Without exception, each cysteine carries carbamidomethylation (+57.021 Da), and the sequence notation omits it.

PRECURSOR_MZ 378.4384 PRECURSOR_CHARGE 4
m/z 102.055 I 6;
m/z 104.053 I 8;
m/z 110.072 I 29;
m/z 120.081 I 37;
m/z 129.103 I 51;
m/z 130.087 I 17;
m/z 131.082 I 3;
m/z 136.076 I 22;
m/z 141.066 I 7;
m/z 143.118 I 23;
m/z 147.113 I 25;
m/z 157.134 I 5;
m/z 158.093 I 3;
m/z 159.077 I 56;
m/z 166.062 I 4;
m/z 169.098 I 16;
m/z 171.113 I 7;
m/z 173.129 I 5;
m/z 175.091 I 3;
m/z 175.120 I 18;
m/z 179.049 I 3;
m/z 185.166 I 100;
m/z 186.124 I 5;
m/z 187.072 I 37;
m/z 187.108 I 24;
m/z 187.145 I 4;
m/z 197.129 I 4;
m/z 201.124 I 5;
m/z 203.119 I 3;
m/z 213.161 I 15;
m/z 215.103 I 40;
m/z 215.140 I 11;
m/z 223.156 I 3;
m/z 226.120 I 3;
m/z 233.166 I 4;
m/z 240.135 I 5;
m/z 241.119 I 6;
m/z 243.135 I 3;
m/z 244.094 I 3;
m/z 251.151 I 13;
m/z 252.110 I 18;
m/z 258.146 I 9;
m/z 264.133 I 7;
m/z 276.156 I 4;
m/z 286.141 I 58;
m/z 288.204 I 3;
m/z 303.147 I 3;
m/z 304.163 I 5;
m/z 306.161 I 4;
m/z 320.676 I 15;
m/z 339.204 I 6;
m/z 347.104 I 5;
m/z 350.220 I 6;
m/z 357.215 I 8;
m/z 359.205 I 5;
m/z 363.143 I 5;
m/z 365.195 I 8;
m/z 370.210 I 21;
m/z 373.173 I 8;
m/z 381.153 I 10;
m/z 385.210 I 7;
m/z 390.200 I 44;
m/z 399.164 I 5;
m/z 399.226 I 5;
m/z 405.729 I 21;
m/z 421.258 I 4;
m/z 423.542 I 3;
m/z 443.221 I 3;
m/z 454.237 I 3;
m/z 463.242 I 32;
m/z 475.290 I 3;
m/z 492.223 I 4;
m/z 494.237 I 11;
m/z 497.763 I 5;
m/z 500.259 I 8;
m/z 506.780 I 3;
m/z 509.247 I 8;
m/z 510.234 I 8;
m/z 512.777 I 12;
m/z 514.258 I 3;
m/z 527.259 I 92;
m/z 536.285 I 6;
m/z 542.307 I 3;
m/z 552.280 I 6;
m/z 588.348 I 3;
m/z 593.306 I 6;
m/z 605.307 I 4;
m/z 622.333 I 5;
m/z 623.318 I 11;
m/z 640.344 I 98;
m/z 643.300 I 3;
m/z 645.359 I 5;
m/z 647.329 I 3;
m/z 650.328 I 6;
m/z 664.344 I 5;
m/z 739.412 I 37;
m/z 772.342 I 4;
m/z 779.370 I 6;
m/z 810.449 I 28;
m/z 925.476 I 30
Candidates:
1. IEPGKDVEEAHMR 90%
Modifications: none; Molecular formula: C63H103N19O22S; Theoretical neutral mass: 1509.7246 Da; Precursor error: -0.1 ppm; Share of listed intensity explained: 10%; Bond coverage: 7 of 12; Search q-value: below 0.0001; Order not fixed by the main ion series: I1-E2, P3-V7
Fragment ions: {"215.103": "y5^3", "110.072": "imm H", "175.120": "y1", "215.140": "a2", "104.053": "imm M", "102.055": "imm E", "772.342": "y6", "306.161": "y2", "643.300": "y5", "158.093": "y1-NH3", "514.258": "y4", "443.221": "y3", "243.135": "b2", "423.542": "y11^3"}

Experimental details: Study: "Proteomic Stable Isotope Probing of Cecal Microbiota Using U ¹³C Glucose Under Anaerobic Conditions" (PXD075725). The sample: organism: mouse cecal microbiota; treatment: 100% U-13C glucose labelling; medium: deoxygenated M9 medium with 0.3 g/L sodium thioglycolate; setting: anaerobic incubation. Protease for the digest: trypsin. Acquisition details: instrument Orbitrap Fusion Lumos, fragmentation HCD.